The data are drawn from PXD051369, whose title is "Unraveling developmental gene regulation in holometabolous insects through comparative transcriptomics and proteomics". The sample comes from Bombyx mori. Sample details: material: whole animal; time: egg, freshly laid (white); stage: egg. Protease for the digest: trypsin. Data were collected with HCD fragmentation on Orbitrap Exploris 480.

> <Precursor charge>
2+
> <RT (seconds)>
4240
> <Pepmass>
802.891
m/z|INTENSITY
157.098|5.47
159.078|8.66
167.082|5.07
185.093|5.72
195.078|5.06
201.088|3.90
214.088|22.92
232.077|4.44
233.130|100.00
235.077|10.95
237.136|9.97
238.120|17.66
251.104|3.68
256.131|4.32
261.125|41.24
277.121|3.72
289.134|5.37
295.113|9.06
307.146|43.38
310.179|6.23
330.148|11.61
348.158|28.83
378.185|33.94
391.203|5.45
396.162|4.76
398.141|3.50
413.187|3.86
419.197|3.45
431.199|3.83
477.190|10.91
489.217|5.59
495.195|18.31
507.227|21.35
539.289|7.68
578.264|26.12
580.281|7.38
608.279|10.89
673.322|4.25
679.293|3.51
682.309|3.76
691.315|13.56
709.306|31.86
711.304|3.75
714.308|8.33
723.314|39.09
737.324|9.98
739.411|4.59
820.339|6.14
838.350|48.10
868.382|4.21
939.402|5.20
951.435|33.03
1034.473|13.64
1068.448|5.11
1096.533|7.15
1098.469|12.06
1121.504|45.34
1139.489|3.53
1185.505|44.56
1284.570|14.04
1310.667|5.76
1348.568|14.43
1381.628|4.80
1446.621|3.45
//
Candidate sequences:
1) FM[+15.9949]TLNNESITQYK [0.90]
Calculated mass: 1603.7552 Da
Explained intensity: 4%
Cleavages seen: 5 of 12
Protein match: Uncharacterized protein (A0A8R2R7P3)
Residues whose order the peaks leave open: F1-M2, N5-I9, T10-Q11, Y12-K13
Labelled peaks:
b2: 295.113
y2: 310.179
b3: 396.162
y4: 539.289
y9: 1096.533
y11: 1310.667
Probable co-eluting peptide: ASPYSM[+15.9949]IEMAEAC[+57.0215]K, charge 2, m/z 802.35; its peaks: b2 159.078, b3 256.131, y2 307.146, y3 378.185, b4 419.197, y4 507.227, y5 578.264, y6 709.306, y7 838.350, y8 951.435, y9 1098.469, y10 1185.505, y11 1348.568